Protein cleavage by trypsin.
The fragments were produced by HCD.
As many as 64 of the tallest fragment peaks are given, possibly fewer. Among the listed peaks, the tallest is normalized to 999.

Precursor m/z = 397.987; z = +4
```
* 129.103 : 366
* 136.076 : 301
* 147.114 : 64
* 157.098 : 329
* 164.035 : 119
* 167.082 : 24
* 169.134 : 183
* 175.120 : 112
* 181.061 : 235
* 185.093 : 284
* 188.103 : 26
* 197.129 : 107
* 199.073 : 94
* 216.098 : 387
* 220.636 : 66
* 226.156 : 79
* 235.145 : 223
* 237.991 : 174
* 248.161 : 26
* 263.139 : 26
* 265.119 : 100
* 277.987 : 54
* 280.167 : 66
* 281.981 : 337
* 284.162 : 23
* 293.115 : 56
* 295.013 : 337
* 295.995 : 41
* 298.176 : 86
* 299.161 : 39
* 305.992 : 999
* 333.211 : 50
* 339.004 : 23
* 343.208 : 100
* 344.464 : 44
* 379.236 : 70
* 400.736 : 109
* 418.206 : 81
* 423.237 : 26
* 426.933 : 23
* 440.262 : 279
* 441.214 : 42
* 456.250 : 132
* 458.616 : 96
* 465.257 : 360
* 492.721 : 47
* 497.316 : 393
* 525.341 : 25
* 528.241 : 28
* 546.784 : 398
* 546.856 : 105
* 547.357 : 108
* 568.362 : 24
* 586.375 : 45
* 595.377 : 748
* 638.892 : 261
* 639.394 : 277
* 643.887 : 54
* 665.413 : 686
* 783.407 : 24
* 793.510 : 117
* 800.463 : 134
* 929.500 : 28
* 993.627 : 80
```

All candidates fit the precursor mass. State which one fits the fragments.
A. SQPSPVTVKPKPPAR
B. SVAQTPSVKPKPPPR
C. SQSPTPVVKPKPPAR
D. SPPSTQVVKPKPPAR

Result: A, SQPSPVTVKPKPPAR. In terms of matched b and y ions, the counts are 15 for A, 1 for B, 11 for C and 9 for D.

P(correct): 99%
Assignments: 595.38 -> y11(2+), 665.41 -> y6, 497.32 -> y9(2+), 216.10 -> b2, 440.26 -> y4, 639.39 -> y12(2+) isotope, 638.89 -> y12(2+), 793.51 -> y7, 175.12 -> y1, 547.36 -> y10(2+) isotope, 546.86 -> y10(2+), 343.21 -> y3, 458.62 -> y13(3+), 199.07 -> b2-17, 298.18 -> int. PVT, 993.63 -> y9, 280.17 -> int. PVT-18, 220.64 -> y4(2+), 333.21 -> y6(2+), 586.38 -> y11-18(2+), 423.24 -> y4-17, 188.10 -> a2, 525.34 -> int. PVTVK, 568.36 -> y5, 284.16 -> int. SPV